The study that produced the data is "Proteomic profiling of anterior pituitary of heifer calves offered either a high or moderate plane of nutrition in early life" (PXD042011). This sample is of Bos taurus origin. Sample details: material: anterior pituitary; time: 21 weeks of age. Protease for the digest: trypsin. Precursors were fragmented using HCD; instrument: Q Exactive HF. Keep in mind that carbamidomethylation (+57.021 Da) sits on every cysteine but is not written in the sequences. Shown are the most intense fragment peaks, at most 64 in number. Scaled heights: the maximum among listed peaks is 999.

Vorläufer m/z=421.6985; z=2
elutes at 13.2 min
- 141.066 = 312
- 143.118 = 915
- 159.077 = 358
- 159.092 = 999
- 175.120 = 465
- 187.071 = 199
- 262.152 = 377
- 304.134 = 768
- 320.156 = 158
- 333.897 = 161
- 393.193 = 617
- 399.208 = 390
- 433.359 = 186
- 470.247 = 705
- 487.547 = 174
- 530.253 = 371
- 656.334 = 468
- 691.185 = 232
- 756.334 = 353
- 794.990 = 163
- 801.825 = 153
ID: GEWAHSR
Probability correct: 99%
Molecular formula: C36H51N13O11
Monoisotopic mass: 841.3831 Da
Bond coverage: 6 of 6
Protein: Chromogranin-A (CHGA, P05059)
Location: 290-296
Precursor neutral mass: 841.382 Da
Peak annotations: a2 159.077; imm. W 159.092; y1 175.120; b2 187.071; y2 262.152; y5-NH3^2 320.156; y6^2 393.193; y3 399.208; y4 470.247; y5 656.334